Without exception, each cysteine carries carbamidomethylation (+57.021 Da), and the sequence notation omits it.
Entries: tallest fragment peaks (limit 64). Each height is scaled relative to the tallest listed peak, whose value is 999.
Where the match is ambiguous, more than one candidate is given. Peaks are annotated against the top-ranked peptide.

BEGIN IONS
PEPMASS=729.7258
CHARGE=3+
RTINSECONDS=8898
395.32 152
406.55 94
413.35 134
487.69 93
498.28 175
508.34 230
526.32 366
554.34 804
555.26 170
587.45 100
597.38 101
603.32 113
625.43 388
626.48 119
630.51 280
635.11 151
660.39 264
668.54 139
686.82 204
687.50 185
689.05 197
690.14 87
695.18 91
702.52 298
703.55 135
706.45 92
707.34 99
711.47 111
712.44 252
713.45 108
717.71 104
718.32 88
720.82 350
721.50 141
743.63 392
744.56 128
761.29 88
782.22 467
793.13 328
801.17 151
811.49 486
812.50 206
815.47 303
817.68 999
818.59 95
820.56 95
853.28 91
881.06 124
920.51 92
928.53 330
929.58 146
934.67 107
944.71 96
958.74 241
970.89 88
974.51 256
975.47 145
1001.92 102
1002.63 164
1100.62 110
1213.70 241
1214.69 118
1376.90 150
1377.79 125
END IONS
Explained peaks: {"y5": 554.34, "y6": 625.43, "y7": 811.49, "y8": 974.51, "y11^2": 630.51, "y12^2": 686.82, "y13^2": 743.63, "y14^2": 793.13, "y18^2": 1001.92, "b6": 603.32, "b7": 702.52, "b8": 815.47, "b9": 928.53, "b11": 1100.62, "b12": 1213.70, "b13": 1376.90, "b13^2": 689.05, "b14^2": 782.22, "b15^2": 817.68, "b18^2": 958.74, "b5-H2O": 498.28, "y5 iso1": 555.26, "y6 iso1": 626.48, "b7 iso1": 703.55, "y7 iso1": 812.50, "b9 iso1": 929.58, "y8 iso1": 975.47, "b12 iso1": 1214.69, "b13 iso1": 1377.79}
Suggested sequence: IAPYASVIIN[+0.9840]GIYWAPNAPR
How sure: 0.95
Elemental formula: C104H155N25O27 | Calculated mass: 2186.1524 Da | Precursor mass error: +1.4 ppm | Bond coverage: 11 of 19 | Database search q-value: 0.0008 | Observed mass: 2186.156 Da

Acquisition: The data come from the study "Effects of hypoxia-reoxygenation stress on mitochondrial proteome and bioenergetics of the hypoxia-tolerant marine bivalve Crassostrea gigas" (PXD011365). The biological material was derived from Magallana gigas. Gill mitochondria isolated; total proteins separated by 1D PAGE and in-gel trypsin digested (LTQ Orbitrap Classic), or phosphoproteins enriched with Pro-Q Diamond, short 1D PAGE cleanup, in-gel digestion, StageTips; C18 nanoLC, data-dependent CID MS/MS on LTQ Orbitrap Velos. Conditions of this sample: material: gill mitochondria; extract: phosphoprotein-enriched mitochondrial proteins. The peptides result from digestion with trypsin. The technique used to fragment the peptides was CID. Fragments were measured at unit resolution, so match them within 0.5 m/z.